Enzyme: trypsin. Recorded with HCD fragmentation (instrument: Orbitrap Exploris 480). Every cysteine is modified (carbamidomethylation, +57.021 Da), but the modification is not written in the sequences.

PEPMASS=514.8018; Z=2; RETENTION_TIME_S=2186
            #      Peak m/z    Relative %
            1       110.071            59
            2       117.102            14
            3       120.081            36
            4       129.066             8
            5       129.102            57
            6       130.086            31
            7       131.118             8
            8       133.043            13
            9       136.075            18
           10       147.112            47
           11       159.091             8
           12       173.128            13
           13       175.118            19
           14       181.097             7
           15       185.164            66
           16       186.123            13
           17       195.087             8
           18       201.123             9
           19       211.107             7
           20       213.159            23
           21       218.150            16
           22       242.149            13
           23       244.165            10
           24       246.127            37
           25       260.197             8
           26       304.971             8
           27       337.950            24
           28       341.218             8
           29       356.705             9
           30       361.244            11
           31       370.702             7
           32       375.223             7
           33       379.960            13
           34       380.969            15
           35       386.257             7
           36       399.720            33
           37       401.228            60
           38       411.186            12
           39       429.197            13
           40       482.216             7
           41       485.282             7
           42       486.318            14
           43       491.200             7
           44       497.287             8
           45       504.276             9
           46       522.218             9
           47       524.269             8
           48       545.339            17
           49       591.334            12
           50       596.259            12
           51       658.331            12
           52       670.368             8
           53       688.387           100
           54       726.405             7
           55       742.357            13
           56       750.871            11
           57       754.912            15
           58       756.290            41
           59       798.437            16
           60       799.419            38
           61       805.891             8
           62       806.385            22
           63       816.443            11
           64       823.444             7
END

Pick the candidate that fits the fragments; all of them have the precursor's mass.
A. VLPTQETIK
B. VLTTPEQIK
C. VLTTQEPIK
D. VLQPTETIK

Select D (VLQPTETIK). For the b and y ions, the match counts are 5 for A, 4 for B, 4 for C and 8 for D.

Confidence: 99%
Fragment ions: y1-H2O = 129.102; y1-NH3 = 130.086; y1 = 147.112; a2 = 185.164; b2 = 213.159; y2 = 260.197; b3 = 341.218; y3 = 361.244; y7-H2O^2 = 399.720; internal PTET = 429.197; y5 = 591.334; y6 = 688.387; y7-H2O = 798.437; y7-NH3 = 799.419; y7 = 816.443